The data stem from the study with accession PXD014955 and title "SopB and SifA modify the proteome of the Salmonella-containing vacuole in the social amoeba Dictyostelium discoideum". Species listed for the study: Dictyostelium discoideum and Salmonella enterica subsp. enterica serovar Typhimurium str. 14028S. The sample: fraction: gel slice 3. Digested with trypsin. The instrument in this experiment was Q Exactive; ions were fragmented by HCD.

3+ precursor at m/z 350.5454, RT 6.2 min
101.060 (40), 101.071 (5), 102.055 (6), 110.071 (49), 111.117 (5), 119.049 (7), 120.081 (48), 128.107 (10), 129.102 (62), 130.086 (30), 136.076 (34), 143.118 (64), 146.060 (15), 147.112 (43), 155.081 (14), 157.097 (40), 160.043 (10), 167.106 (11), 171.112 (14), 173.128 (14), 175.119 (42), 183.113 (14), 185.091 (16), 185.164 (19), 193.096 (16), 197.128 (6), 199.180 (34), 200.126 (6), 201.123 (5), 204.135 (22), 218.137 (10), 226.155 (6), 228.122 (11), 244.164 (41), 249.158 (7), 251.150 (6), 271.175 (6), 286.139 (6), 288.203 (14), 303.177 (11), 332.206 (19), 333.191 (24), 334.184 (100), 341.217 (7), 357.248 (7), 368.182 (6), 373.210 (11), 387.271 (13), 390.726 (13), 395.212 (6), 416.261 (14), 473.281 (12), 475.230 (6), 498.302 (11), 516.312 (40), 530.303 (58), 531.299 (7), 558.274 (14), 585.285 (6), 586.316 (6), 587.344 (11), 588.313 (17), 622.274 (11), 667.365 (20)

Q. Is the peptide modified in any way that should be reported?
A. No.

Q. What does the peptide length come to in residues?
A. 10 residues.

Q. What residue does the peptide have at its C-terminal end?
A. Arginine, i.e. R.

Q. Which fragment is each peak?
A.
101.071 → immonium Q
110.071 → immonium H
143.118 → a2
171.112 → b2
175.119 → y1
271.175 → y2-NH3
288.203 → y2
334.184 → y6++
390.726 → y7++
416.261 → y3
473.281 → y4
530.303 → y5
667.365 → y6

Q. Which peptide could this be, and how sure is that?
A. AVVLHGGQIR
Est. probability: 99%

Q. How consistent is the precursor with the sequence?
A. Against the calculated m/z of 350.5453, the error is +0.2 ppm.

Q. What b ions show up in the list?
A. b2.

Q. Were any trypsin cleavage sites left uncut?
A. There are none.

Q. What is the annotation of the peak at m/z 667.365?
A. The peak at m/z 667.365 belongs to y6, i.e. the last 6 residues (HGGQIR), charge 1+.